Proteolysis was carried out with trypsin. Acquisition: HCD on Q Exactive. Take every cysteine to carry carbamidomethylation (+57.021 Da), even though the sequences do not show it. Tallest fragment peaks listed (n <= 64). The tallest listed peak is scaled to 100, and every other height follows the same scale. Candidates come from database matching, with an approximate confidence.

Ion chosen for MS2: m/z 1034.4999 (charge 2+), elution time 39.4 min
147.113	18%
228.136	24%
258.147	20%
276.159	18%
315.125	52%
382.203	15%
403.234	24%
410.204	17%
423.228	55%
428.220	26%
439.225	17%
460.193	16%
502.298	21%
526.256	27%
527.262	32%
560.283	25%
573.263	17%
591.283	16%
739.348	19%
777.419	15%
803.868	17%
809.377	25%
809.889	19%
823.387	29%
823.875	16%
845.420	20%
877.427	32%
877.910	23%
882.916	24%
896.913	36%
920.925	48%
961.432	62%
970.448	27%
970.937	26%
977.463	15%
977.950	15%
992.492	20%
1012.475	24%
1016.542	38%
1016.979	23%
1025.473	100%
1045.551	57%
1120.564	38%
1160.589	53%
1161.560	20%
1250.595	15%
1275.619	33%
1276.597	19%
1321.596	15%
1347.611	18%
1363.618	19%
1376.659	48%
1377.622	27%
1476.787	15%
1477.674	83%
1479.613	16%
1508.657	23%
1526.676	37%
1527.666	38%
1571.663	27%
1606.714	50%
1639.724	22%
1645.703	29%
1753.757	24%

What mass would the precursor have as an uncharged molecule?
M = (m/z − 1.00728) × 2 = 2066.985 Da.

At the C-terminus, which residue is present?
Lysine, written K.

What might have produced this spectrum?
GGLSFETTDDSLREHFEK (very high)

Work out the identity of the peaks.
1025.473 → precursor-18^2
1477.674 → y12
961.432 → b17^2
1045.551 → y8
423.228 → y3
1160.589 → y9
1606.714 → y13
920.925 → y15^2
1376.659 → y11
896.913 → b16^2
1275.619 → y10
823.387 → b15^2
560.283 → y4
228.136 → b3
1508.657 → b14
258.147 → y2-18
845.420 → y6
739.348 → y12^2
147.113 → y1
276.159 → y2
573.263 → b6-18
803.868 → y13^2
591.283 → b6
977.463 → y16^2

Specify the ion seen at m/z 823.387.
The peak at m/z 823.387 is b15^2: the first 15 residues (GGLSFETTDDSLREH), charge 2+.

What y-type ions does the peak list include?
y1, y2, y3, y4, y6, y8, y9, y10, y11, y12, y13, y15 and y16.

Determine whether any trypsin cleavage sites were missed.
The peptide has 1, after R13.

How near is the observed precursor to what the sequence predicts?
The calculated m/z is 1034.4845, so the error is +14.9 ppm.